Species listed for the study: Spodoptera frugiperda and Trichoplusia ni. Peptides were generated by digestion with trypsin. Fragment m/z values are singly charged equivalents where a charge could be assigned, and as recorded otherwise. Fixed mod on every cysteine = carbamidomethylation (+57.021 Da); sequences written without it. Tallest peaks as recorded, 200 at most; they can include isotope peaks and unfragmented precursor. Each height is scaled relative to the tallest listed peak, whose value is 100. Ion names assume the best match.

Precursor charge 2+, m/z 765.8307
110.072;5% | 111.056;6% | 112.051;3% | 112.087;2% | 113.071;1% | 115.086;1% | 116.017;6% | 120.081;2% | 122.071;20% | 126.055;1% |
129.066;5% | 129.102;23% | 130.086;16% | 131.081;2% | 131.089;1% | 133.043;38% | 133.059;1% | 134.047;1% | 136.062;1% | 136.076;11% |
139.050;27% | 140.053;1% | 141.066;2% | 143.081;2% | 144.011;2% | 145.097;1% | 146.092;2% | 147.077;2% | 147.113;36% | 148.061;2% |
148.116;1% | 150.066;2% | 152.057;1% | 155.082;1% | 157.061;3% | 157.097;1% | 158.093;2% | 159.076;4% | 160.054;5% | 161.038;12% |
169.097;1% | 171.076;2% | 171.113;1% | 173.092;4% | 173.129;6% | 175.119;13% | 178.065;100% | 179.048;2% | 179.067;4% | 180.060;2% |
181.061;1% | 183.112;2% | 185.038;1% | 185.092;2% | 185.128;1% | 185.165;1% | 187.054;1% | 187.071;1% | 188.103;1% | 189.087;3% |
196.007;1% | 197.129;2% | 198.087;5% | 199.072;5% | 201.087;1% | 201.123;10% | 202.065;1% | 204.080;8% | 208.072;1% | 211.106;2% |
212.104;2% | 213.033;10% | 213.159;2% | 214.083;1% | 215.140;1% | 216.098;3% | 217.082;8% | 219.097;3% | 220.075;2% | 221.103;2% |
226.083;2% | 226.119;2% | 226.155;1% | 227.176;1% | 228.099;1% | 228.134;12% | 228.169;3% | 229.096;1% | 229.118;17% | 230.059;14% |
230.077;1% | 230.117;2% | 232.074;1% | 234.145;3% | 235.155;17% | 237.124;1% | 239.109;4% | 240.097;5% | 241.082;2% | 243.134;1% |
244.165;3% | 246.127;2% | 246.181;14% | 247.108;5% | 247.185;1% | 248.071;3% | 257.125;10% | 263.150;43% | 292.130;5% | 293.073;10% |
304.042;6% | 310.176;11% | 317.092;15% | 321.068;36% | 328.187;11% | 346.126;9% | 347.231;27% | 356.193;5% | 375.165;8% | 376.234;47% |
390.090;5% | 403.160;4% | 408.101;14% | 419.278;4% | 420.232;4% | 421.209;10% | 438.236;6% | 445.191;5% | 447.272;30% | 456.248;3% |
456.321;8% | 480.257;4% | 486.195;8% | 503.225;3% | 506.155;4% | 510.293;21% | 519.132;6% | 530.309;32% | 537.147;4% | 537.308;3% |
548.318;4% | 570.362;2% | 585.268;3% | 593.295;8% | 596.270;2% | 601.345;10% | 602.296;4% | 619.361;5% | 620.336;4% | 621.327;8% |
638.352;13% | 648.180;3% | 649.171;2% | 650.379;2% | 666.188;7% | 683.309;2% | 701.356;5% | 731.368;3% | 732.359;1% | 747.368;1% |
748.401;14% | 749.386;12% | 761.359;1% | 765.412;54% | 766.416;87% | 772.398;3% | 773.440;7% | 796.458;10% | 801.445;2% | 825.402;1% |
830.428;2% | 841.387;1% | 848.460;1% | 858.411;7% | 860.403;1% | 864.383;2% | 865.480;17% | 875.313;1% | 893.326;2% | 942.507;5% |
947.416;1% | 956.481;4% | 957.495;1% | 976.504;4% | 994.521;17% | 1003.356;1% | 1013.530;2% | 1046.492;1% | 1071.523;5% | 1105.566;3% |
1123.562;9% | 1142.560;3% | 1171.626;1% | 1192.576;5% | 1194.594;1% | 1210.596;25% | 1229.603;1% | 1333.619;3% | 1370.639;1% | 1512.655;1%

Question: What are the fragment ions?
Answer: y1 +K at 147.113, y2 +V at 246.181, y3 +T at 347.231, y4 +Y at 510.293, y5 +Q at 638.352, y7 +VQ at 865.480, y8 +E at 994.521, y9 +E at 1123.562, y10 +S at 1210.596, y11 +C at 1370.639, b2 +CC at 321.068, b3 +S at 408.101, b4 +E at 537.147, b5 +E at 666.188, y1-H2O at 129.102, y1-NH3 at 130.086, y2-H2O at 228.169, y5-H2O at 620.336, y5-NH3 at 621.327, y6-H2O at 748.401, y6-NH3 at 749.386, y8-H2O at 976.504, y10-H2O at 1192.576, b3-H2O at 390.090, b4-H2O at 519.132, b5-H2O at 648.180, b8-H2O at 1003.356, a1 at 133.043, a2 at 293.073, internal SEE at 346.126, internal VQQ at 356.193, internal SEEV at 445.191, internal CSEE at 506.155, Imm-Y at 136.076, y1-NH3 13C at 131.089, a1 13C at 134.047, y1 13C at 148.116, y2 13C at 247.185

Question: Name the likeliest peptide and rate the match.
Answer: CCSEEVQQYTVK 99%

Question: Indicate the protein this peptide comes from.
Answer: CCR4-NOT transcription complex subunit 10 (SFRICE_002970, A0A2H1V803, Spodoptera frugiperda), residues 329 to 340; number of other genes with the same peptide: 1.

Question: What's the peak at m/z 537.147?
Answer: Peak m/z 537.147 -> b4: the first 4 residues (CCSE), charge 1+.